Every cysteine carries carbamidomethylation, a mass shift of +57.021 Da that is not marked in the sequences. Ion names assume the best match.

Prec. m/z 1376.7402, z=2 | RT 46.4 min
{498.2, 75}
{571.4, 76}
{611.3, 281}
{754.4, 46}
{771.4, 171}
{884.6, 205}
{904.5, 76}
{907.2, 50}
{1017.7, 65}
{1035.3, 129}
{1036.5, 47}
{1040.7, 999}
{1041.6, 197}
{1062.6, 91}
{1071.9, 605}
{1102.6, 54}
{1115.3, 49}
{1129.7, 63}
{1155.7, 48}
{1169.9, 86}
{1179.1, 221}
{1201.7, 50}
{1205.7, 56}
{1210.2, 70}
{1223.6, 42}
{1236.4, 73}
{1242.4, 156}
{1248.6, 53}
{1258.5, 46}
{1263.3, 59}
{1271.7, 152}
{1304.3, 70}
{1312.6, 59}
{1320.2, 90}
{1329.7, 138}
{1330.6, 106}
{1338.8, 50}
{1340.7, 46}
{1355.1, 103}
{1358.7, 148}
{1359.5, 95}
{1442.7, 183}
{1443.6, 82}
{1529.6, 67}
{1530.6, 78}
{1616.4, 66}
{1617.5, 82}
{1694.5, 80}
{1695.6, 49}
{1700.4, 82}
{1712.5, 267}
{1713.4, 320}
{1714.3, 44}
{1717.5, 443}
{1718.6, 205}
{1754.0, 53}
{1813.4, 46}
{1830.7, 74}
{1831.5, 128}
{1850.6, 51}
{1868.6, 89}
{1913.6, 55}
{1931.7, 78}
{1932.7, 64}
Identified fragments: 571.4 (y5), 771.4 (y7 +TV), 884.6 (y8 +L), 1040.7 (y10 +GV), 1155.7 (y11 +D), 1242.4 (y12 +S), 1329.7 (y13 +S), 1442.7 (y14 +L), 1529.6 (y15 +S), 1717.5 (y17 +TS), 1830.7 (y18 +I), 1931.7 (y19 +T), 1071.9 (y21++ +PL), 1179.1 (y23++ +VD), 1271.7 (y25++ +AD), 1320.2 (y26++ +P), 611.3 (b6), 1035.3 (b10), 1223.6 (b12 +TS), 1712.5 (b17), 754.4 (y7-NH3), 1312.6 (y13-NH3), 1062.6 (y21-H2O++), 904.5 (b9-H2O), 1036.5 (b10 isotope), 1041.6 (y10 isotope), 1330.6 (y13 isotope), 1443.6 (y14 isotope), 1530.6 (y15 isotope), 1713.4 (b17 isotope), 1718.6 (y17 isotope), 1932.7 (y19 isotope)
Likeliest peptide: IPADVDPLTITSSLSSDGVLTVNGPRK (99%)
Modifications: none
Monoisotopic mass: 2751.4654 Da
Bonds covered: 16 of 26
Protein: Alpha-crystallin B chain (Cryab, P23928)
Residues: 124-150
Neutral mass: 2751.466 Da

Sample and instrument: Species sampled: Rattus norvegicus. Sample conditions: strain: Brown Norway; material: retina. The digestion used trypsin. Spectrometer: LTQ Orbitrap Velos. Fragments were measured at unit resolution, so match them within 0.5 m/z.